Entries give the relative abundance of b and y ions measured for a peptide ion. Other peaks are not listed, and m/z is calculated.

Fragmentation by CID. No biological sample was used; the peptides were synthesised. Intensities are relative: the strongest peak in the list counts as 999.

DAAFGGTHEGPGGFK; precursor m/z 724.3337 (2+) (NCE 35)
258.11 ; intensité 180 <b3+>
294.18 ; intensité 40 <y2+>
346.17 ; intensité 20 <y7++>
351.20 ; intensité 40 <y3+>
405.18 ; intensité 280 <b4+>
408.22 ; intensité 30 <y4+>
414.70 ; intensité 20 <y8++>
443.69 ; intensité 10 <b9++>
462.20 ; intensité 30 <b5+>
465.23 ; intensité 20 <y9++>
493.74 ; intensité 50 <y10++>
505.28 ; intensité 130 <y5+>
519.22 ; intensité 50 <b6+>
522.25 ; intensité 340 <y11++>
562.30 ; intensité 460 <y6+>
577.75 ; intensité 20 <b13++>
595.78 ; intensité 999 <y12++>
620.27 ; intensité 30 <b7+>
631.30 ; intensité 739 <y13++>
651.28 ; intensité 40 <b14++>
666.82 ; intensité 709 <y14++>
691.34 ; intensité 300 <y7+>
757.33 ; intensité 140 <b8+>
828.40 ; intensité 300 <y8+>
886.37 ; intensité 300 <b9+>
929.45 ; intensité 220 <y9+>
943.39 ; intensité 110 <b10+>
986.47 ; intensité 280 <y10+>
1040.44 ; intensité 20 <b11+>
1043.49 ; intensité 909 <y11+>
1097.46 ; intensité 60 <b12+>
1154.49 ; intensité 60 <b13+>
1190.56 ; intensité 200 <y12+>
1261.60 ; intensité 20 <y13+>
1301.55 ; intensité 110 <b14+>

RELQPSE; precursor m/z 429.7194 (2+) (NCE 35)
148.06 ; intensité 60 <y1+>
264.15 ; intensité 20 <b4++>
312.68 ; intensité 30 <b5++>
332.15 ; intensité 769 <y3+>
356.19 ; intensité 140 <b6++>
399.24 ; intensité 30 <b3+>
460.20 ; intensité 30 <y4+>
527.29 ; intensité 999 <b4+>
711.38 ; intensité 200 <b6+>

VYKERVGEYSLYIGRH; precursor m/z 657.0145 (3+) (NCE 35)
241.65 ; intensité 10 <y4++>
263.14 ; intensité 70 <b2+>
312.18 ; intensité 20 <y2+>
323.18 ; intensité 70 <y5++>
338.69 ; intensité 20 <b5++>
369.20 ; intensité 350 <y3+>
379.72 ; intensité 50 <y6++>
416.74 ; intensité 10 <b7++>
423.24 ; intensité 40 <y7++>
481.26 ; intensité 70 <b8++>
482.28 ; intensité 539 <y4+>
504.77 ; intensité 90 <y8++>
520.28 ; intensité 30 <b4+>
562.79 ; intensité 140 <b9++>
597.80 ; intensité 70 <y10++>
606.31 ; intensité 170 <b10++>
645.35 ; intensité 969 <y5+>
647.33 ; intensité 80 <y11++>
662.85 ; intensité 30 <b11++>
676.38 ; intensité 30 <b5+>
725.38 ; intensité 110 <y12++>
744.38 ; intensité 440 <b12++>
758.43 ; intensité 210 <y6+>
775.45 ; intensité 30 <b6+>
789.90 ; intensité 400 <y13++>
800.92 ; intensité 280 <b13++>
829.43 ; intensité 30 <b14++>
832.47 ; intensité 20 <b7+>
845.46 ; intensité 250 <y7+>
853.95 ; intensité 999 <y14++>
907.48 ; intensité 919 <b15++>
935.48 ; intensité 130 <y15++>
961.51 ; intensité 90 <b8+>
1008.53 ; intensité 40 <y8+>
1124.57 ; intensité 60 <b9+>
1194.59 ; intensité 20 <y10+>
1211.61 ; intensité 30 <b10+>
1324.69 ; intensité 50 <b11+>
1487.75 ; intensité 10 <b12+>